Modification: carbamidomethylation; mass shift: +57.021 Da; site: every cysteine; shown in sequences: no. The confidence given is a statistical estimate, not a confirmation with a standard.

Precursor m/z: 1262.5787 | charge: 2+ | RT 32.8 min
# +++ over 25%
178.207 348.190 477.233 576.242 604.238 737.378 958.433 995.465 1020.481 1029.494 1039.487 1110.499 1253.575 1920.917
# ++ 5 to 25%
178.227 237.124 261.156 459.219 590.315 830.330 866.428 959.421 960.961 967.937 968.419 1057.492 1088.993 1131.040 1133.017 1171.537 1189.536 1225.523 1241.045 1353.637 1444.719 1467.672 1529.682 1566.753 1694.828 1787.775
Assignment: TYSDHPEKVNKDDEEFIESNK (high)
Formula: C108H162N28O42
Monoisotopic mass: 2523.1401 Da
Precursor mass error: +1.1 ppm
Intensity explained: 81%
Backbone bonds with an ion: 16 of 20
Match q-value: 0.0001
Order not shown by the fragments: T1-D4, P6-E7
Explained peaks: 604.238 b5; 477.233 y4; 1920.917 y16; 348.190 y3; 1029.494 y17++; 576.242 a5; 1253.575 p-H2O++; 995.465 y8; 958.433 b8; 1110.499 y9; 737.378 y6; 1039.487 b9-H2O; 1020.481 y17-H2O++; 590.315 y5; 1057.492 b9; 830.330 b7; 1088.993 b18++; 1787.775 b15; 1529.682 b13; 960.961 y16++; 866.428 y7; 1694.828 y14; 1189.536 b20++; 1566.753 y13; 1467.672 y12; 1171.537 b10; 967.937 b16++; 1225.523 y10; 261.156 y2; 459.219 y4-H2O; 237.124 a2; 1353.637 y11; 959.421 b16-NH3++

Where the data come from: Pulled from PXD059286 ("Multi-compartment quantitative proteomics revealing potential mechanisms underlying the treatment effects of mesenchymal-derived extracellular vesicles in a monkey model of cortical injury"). The sample was obtained from Macaca mulatta. Recorded for this sample: material: depleted plasma; health: cortical injury of primary motor cortex; time: 14 days after injury (before second infusion). Proteins were proteolysed with trypsin. Instrument: Orbitrap Fusion Lumos (fragmentation by HCD).